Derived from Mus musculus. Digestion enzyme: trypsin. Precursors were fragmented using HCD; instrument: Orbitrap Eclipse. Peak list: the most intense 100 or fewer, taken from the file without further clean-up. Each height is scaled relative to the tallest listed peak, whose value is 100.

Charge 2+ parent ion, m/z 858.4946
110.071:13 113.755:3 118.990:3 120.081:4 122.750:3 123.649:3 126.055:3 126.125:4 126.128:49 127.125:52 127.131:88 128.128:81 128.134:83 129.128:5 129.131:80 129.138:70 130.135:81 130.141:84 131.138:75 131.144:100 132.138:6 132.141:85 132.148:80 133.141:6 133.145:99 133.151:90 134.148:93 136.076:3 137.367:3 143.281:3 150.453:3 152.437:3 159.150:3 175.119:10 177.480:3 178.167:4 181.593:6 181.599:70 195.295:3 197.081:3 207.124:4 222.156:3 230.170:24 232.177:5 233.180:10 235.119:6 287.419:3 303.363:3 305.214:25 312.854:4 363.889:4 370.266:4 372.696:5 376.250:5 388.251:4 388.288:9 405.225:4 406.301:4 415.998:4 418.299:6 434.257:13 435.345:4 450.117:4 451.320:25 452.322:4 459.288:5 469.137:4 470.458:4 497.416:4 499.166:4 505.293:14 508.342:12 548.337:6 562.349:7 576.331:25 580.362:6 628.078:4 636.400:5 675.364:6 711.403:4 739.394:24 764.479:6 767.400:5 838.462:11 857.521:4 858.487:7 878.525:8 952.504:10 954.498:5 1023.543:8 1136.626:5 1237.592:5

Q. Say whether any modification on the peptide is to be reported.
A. Yes, the following: a TMTpro tag on the N-terminus, formylation on T1 and a TMTpro tag on K10.

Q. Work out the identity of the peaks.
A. {"451.32": "y1 +K(+304.21)", "580.36": "y2 +E", "764.48": "y4 +AI", "878.53": "y5 +N", "434.26": "b1 +(+304.21)-T(+27.99)", "505.29": "b2 +A", "576.33": "b3 +A", "739.39": "b4 +Y", "838.46": "b5 +V", "952.50": "b6 +N", "1023.54": "b7 +A", "1136.63": "b8 +I", "562.35": "y2-H2O", "548.34": "a3", "711.40": "a4", "136.08": "imm(Y)", "305.21": "cleaved tag", "126.13": "tag reporter", "126.13": "tag reporter", "127.13": "tag reporter", "127.13": "tag reporter", "128.13": "tag reporter", "128.13": "tag reporter", "129.13": "tag reporter", "129.13": "tag reporter", "129.14": "tag reporter", "130.14": "tag reporter", "130.14": "tag reporter", "131.14": "tag reporter", "131.14": "tag reporter", "132.14": "tag reporter", "132.14": "tag reporter", "132.15": "tag reporter", "133.14": "tag reporter", "133.15": "tag reporter", "133.15": "tag reporter", "134.15": "tag reporter", "452.32": "y1+i"}

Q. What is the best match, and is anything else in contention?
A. (+304.21)-T(+27.99)AAYVNAIEK(+304.21), highly likely